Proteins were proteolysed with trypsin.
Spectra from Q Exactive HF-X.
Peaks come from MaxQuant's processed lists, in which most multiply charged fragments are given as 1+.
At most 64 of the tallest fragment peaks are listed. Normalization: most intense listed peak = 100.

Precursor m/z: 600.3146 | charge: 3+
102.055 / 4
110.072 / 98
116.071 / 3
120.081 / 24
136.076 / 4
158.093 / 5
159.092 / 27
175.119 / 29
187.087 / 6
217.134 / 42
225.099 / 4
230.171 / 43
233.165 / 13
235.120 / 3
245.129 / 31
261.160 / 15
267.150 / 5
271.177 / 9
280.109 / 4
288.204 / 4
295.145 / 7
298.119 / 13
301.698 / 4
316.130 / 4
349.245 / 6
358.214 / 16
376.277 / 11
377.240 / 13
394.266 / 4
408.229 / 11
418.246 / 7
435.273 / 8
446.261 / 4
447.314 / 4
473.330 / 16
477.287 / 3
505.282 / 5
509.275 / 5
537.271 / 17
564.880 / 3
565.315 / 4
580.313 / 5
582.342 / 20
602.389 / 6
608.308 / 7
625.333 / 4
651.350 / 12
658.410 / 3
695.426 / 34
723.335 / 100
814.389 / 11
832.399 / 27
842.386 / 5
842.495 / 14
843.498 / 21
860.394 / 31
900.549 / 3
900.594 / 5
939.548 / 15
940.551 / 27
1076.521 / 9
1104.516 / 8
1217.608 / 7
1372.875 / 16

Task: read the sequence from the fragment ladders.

Precursor: m/z 600.3146; charge: 3+; neutral mass: 1797.922 Da.

y ions read from the C-terminal end; the starting point is water plus a proton (19.018):
y1 175.119: +156.101 = R
y2 288.204: +113.085 = L/I
y3 435.273: +147.069 = F
y4 582.342: +147.069 = F
y5 695.426: +113.084 = L/I
y6 842.495: +147.069 = F
y7 939.548: +97.053 = P
From the last y ion up to MH+: 859.38 = a gap, left open

The b ladder begins at 1.007 (a proton) and is read from the N-terminus:
b1 377.240: +376.233 = F with the terminal +229.16
b2 537.271: +160.031 = C(+57.02)
b3 608.308: +71.037 = A
b4 723.335: +115.027 = D
b5 860.394: +137.059 = H
b7 1104.516: +244.122 = a gap consistent with F + P, or L/I + M
b8 1217.608: +113.092 = L/I

The match is the peptide (tmt)-FC(cam)ADHPFLFFIR. Its calculated mass is 1797.923 Da. The ladders do not distinguish L from I.

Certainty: firm
Peak identities: immonium H (110.07); immonium F (120.08); y1-NH3 (158.09); y1 (175.12); internal PF-CO (217.13); whole tag (230.17); internal FL-CO (233.17); internal HP (235.12); internal PF (245.13); internal FL (261.16); internal FF-CO (267.15); y2-NH3 (271.18); y2 (288.20); internal FF (295.15); a1 (349.25); internal PFL (358.21); b1 (377.24); internal FLF (408.23); y3-NH3 (418.25); y3 (435.27); internal PFLF (505.28); a2 (509.28); b2 (537.27); y4-NH3 (565.32); a3 (580.31); y4 (582.34); b3 (608.31); y5 (695.43); b4 (723.34); a5 (832.40); b5-H2O (842.39); y6 (842.50); b5 (860.39); y7 (939.55); a7 (1076.52); b7 (1104.52); b8 (1217.61)